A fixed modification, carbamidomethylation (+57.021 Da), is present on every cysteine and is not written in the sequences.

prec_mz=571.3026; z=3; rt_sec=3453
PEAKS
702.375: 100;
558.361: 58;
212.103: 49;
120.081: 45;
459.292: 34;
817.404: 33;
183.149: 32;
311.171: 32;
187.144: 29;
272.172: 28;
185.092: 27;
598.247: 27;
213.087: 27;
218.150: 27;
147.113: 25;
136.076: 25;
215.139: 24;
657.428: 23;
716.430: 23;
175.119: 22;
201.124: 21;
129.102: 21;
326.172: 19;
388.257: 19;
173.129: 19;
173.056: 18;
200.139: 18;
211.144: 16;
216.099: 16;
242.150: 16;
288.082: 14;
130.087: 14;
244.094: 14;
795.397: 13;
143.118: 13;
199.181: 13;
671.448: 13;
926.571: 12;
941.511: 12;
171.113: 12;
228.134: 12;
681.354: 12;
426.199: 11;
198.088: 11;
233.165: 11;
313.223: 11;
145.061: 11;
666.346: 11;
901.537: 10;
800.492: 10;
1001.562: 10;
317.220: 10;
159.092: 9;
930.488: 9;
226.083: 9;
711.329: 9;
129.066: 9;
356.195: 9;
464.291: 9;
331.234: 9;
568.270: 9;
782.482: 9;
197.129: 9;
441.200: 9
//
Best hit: DGDPNVLTNEVVAGIAK (prob. 99%)
Formula: C73H122N20O27
Share of listed intensity explained: 35%
Bond coverage: 11 of 16
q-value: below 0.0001
Observed mass: 1710.886 Da
Order not fixed by the main ion series: D1-G2, P4-V6, T8-E10
Assigned peaks:
129.10 y1-H2O
130.09 y1-NH3
145.06 a2
147.11 y1
173.06 b2
200.14 y2-H2O
201.12 y2-NH3
218.15 y2
228.13 internal VAG
242.15 internal AGI
288.08 b3
311.17 internal PNV
313.22 y3-H2O
331.23 y3
388.26 y4
426.20 internal DPNV
459.29 y5
558.36 y6
598.25 b6
657.43 y7
711.33 b7
1001.56 y10

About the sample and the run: Proteins were proteolysed with trypsin. Acquired with HCD fragmentation.